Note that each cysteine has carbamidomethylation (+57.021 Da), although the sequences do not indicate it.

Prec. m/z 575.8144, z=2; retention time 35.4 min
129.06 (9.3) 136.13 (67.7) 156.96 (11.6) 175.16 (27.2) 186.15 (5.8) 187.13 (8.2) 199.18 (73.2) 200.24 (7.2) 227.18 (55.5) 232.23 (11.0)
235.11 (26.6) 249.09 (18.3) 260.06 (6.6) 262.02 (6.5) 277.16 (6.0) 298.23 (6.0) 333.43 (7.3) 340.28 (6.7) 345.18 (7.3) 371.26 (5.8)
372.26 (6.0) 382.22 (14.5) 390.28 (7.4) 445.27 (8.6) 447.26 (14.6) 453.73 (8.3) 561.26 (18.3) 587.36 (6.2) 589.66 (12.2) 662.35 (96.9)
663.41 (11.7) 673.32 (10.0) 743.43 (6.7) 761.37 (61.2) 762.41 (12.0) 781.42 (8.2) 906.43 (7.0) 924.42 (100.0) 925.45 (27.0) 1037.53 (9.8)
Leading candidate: LLYVTNNASR, 99%
Mods: none
Calculated monoisotopic mass: 1149.6142 Da
Precursor error: +0.0 ppm
Backbone bonds with an ion: 8 of 9
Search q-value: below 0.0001
Protein match: HAD-superfamily hydrolase, subfamily IIA (MSMEI_3664, I7GAE4)
Residues: 40-49
Measured neutral mass: 1149.614 Da
Identified fragments:
immonium Y	136.13
y1	175.16
a2	199.18
b2	227.18
y2	262.02
b3-H2O	372.26
b3	390.28
y4	447.26
y8-H2O++	453.73
y5	561.26
y6	662.35
y6 isotope	663.41
y7-H2O	743.43
y7	761.37
y7 isotope	762.41
y8-H2O	906.43
y8	924.42
y8 isotope	925.45
y9	1037.53

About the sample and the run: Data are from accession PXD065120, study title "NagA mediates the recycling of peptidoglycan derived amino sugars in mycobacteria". The sample is from Mycolicibacterium smegmatis. Sample details: material: whole cells; medium: Middlebrook 7H9; time: mid-exponential phase (OD600 0.8); genotype: nagA deletion mutant. Proteins were proteolysed with trypsin. Analysis was carried out on Orbitrap Fusion. MS2 resolution: low (0.5 m/z tolerance).